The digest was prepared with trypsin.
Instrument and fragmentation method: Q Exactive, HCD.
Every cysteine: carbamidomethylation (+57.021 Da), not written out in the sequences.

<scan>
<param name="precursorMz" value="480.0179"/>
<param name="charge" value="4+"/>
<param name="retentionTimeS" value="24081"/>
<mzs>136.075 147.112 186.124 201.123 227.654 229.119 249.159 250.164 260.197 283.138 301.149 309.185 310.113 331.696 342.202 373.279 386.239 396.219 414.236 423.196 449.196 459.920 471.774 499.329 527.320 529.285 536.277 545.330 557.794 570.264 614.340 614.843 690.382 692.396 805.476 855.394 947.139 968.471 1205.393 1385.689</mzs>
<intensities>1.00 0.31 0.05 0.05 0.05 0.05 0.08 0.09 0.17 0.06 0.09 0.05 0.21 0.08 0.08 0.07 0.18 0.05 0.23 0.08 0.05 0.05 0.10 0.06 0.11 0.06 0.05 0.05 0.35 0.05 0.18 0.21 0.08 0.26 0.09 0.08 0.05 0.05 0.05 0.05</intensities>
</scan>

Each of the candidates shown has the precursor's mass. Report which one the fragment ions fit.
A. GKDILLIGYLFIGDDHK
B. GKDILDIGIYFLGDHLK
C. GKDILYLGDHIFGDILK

Option C: GKDILYLGDHIFGDILK. b and y ions matched: 5 for A, 6 for B and 15 for C.

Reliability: confident
Identified fragments: 147.112 (y1+ +K), 260.197 (y2+ +L), 373.279 (y3+ +I), 545.330 (y5+ +GD), 692.396 (y6+ +F), 805.476 (y7+ +I), 471.774 (y8++ +H), 529.285 (y9++ +D), 557.794 (y10++ +G), 614.340 (y11++ +L), 186.124 (b2+ +GK), 301.149 (b3+ +D), 414.236 (b4+ +I), 527.320 (b5+ +L), 690.382 (b6+ +Y), 283.138 (b3-H2O+), 396.219 (b4-H2O+), 386.239 (a4+), 201.123 (internal-DI-CO), 229.119 (internal-DI), 310.113 (internal-GDH), 342.202 (internal-DIL), 423.196 (internal-LGDH), 136.075 (Imm-Y), 614.843 (y11++ iso1)